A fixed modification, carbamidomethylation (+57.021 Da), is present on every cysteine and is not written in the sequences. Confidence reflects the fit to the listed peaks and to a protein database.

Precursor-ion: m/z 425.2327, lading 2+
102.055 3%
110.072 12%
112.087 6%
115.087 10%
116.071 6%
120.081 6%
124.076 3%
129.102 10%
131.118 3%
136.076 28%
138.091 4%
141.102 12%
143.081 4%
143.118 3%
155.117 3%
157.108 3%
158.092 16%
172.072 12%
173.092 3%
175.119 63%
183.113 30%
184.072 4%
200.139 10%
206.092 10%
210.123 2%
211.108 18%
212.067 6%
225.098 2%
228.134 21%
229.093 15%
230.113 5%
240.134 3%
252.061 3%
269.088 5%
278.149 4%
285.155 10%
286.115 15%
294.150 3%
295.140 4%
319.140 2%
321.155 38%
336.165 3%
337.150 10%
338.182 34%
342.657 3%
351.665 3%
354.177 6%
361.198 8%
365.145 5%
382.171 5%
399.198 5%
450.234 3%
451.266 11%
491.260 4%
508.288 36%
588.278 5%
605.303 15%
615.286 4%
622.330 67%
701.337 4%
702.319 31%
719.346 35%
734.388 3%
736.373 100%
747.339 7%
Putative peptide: INNGIYR (99%)
Chemical formula: C37H60N12O11; Calculated monoisotopic mass: 848.4505 Da; Error: +0.5 ppm; Matched intensity: 69%; Bond coverage: 6 of 6; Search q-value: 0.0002; Protein match: Photosystem II extrinsic protein U (psbU, Q31M07); Neutral mass: 848.451 Da; Residues whose order the peaks leave open: none
Peak identities:
  175.119 y1
  338.182 y2
  451.266 y3
  508.288 y4
  622.330 y5
  736.373 y6
  228.134 b2
  399.198 b4
  157.108 y1-H2O
  158.092 y1-NH3
  321.155 y2-NH3
  491.260 y4-NH3
  605.303 y5-NH3
  719.346 y6-NH3
  210.123 b2-H2O
  211.108 b2-NH3
  382.171 b4-NH3
  200.139 a2
  172.072 int. NG
  229.093 int. NN
  285.155 int. NGI
  286.115 int. NNG
  112.087 imm(R-NH3)
  136.076 imm(Y)

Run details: Species: Synechococcus elongatus PCC 7942 = FACHB-805. Digestion was done with trypsin. For these measurements the instrument was Q Exactive.